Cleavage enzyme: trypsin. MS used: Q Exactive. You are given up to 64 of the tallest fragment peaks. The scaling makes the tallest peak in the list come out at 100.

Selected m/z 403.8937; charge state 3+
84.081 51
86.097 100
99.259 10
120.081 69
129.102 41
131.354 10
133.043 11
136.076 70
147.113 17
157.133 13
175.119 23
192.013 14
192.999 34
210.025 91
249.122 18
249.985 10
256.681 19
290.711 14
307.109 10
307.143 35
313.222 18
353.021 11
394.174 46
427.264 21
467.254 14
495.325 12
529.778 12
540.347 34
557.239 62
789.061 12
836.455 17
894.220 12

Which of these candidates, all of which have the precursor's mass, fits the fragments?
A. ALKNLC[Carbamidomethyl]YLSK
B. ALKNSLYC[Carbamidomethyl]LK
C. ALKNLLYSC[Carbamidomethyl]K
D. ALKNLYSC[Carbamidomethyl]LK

Candidate C: ALKNLLYSC[Carbamidomethyl]K. Matching the b and y ions to the spectrum gives 4 for A, 3 for B, 7 for C and 4 for D.

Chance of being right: 99%
Marked peaks: immonium K-NH3 84.081, immonium L/I 86.097, y_1-H2O 129.102, immonium C(cam) 133.043, immonium Y 136.076, y_1 147.113, a_2 157.133, y_2 307.143, b_3 313.222, y_3 394.174, b_4 427.264, b_5 540.347, y_4 557.239